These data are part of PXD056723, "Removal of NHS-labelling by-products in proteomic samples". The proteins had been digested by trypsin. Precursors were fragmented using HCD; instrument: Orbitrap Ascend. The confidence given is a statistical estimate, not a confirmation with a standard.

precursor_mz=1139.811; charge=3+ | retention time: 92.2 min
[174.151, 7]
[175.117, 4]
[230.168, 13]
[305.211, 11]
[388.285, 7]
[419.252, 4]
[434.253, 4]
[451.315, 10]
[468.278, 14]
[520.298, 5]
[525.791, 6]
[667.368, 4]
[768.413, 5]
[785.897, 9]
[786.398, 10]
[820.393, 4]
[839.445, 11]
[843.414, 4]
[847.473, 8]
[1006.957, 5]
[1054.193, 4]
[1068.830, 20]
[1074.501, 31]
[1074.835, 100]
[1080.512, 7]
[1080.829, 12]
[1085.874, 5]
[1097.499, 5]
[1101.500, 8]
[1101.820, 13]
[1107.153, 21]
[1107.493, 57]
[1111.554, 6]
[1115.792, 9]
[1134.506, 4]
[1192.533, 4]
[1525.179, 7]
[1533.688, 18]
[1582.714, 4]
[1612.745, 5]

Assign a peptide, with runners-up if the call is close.
[TMTpro]-NTFTAWS[Phospho]DEES[Phospho]DYEIDDRDVNK[TMTpro]
Conf.: 0.98

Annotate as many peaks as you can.
305.211  whole tag
419.252  b1
451.315  y1
468.278  y5++
520.298  b2
525.791  y6++
667.368  b3
768.413  b4
785.897  y10++
786.398  y10++ iso1
839.445  b5
843.414  y11++
1006.957  y14-H3PO4++
1107.153  precursor-H3PO4+++
1107.493  precursor-H3PO4+++ iso1
1192.533  b7

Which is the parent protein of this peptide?
La-related protein 1 (LARP1, Q6PKG0, Homo sapiens), residues 621 to 642.

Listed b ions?
b1, b2, b3, b4, b5 and b7.